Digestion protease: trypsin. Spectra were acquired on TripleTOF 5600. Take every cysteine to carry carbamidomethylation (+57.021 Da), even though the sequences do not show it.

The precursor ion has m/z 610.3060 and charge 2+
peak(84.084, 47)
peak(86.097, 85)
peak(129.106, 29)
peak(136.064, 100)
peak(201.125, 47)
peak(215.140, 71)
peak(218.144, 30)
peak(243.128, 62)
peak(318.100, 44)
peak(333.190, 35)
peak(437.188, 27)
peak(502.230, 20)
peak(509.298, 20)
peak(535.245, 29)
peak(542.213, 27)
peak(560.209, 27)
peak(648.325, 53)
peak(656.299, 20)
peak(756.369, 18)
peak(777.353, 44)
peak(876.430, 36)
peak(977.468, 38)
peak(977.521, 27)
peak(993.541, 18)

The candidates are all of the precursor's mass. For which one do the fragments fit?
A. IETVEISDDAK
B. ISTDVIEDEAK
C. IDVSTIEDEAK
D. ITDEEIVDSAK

A, that is, IETVEISDDAK. Matched b and y ions per candidate: 5 for A, 1 for B, 0 for C and 1 for D.

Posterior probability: 0.99
Fragment matches: y(5) = 535.245, y(6) = 648.325, y(7) = 777.353, y(8) = 876.430, y(9) = 977.468, y(2)-NH3 = 201.125, a(2) = 215.140, immonium L/I = 86.097